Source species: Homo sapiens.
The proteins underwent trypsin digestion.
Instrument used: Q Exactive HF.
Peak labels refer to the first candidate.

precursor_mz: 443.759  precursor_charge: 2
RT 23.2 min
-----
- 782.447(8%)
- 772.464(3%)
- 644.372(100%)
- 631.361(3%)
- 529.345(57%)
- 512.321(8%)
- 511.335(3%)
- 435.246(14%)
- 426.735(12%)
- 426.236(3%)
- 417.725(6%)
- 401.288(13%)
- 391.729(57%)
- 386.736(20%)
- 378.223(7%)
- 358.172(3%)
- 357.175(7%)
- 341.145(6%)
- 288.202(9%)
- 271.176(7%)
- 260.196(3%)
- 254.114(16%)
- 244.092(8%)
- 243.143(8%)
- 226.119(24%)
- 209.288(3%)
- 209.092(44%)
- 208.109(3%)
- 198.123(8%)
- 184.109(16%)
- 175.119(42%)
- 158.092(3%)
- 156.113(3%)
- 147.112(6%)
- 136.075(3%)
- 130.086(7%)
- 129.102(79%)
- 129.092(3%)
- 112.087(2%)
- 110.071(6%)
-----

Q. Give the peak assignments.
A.
* 175.119 = y1 +R
* 288.202 = y2 +I
* 401.288 = y3 +L
* 529.345 = y4 +Q
* 644.372 = y5 +D
* 772.464 = y6 +K
* 386.736 = y6^2
* 243.143 = b2 +NK
* 358.172 = b3 +D
* 158.092 = y1-17
* 271.176 = y2-17
* 511.335 = y4-18
* 512.321 = y4-17
* 378.223 = y6-17^2
* 226.119 = b2-17
* 341.145 = b3-17
* 435.246 = precursor-17^2
* 244.092 = internal DQ
* 357.175 = internal DQL
* 112.087 = Imm-R-17

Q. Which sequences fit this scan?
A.
1. NKDQLIR: confident

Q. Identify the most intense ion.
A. m/z 644.372 represents y5, namely the last 5 residues (DQLIR), charge 1+.

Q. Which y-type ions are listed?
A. y1, y2, y3, y4, y5 and y6.